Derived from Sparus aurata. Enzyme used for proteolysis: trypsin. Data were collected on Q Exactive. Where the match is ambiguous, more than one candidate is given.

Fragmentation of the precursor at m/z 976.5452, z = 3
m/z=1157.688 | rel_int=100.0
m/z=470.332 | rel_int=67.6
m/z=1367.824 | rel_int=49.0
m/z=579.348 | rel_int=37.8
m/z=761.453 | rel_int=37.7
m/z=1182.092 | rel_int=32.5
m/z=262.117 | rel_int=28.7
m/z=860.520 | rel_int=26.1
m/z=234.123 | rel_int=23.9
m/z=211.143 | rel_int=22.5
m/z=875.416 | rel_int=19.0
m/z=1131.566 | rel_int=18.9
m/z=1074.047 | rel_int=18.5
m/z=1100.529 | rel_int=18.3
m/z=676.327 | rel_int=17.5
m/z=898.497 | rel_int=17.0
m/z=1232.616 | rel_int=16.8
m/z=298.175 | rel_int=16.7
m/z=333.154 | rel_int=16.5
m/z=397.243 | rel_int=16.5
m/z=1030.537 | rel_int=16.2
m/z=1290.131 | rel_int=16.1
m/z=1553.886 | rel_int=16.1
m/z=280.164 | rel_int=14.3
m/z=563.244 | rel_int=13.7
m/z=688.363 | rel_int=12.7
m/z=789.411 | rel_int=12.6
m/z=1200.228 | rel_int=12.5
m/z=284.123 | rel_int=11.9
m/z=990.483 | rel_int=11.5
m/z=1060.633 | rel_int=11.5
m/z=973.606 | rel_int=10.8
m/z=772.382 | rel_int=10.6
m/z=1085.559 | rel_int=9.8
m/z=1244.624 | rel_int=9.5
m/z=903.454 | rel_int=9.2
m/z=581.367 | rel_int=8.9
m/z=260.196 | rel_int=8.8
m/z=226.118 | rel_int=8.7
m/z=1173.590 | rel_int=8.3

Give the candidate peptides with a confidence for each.
NFATEILNSLSAIGEPLPSLVYQPLLK [very high]

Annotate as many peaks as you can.
internal PL = 211.143; internal QP = 226.118; a2+ = 234.123; y2+ = 260.196; b2+ = 262.117; internal LPS-H2O = 280.164; internal GEP = 284.123; internal LPS = 298.175; b3+ = 333.154; internal PSLV = 397.243; y4+ = 470.332; b5+ = 563.244; y10++ = 579.348; y5-NH3+ = 581.367; b6+ = 676.327; internal PSLVYQ = 688.363; y6+ = 761.453; b7-NH3+ = 772.382; b7+ = 789.411; y7+ = 860.520; b8+ = 903.454; y8+ = 973.606; b9+ = 990.483; y9+ = 1060.633; b10-H2O+ = 1085.559; y10+ = 1157.688; y12+ = 1367.824; y14+ = 1553.886

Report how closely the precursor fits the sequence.
With a calculated m/z of 976.5425, the error comes to +2.8 ppm.

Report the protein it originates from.
Glomulin, FKBP associated protein a (GLMN, A0A671XTD7), residues 281 to 307.

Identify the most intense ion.
What appears at m/z 1157.688 is y10+, namely the last 10 residues (PSLVYQPLLK), charge 1+.

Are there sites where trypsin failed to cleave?
No site was missed.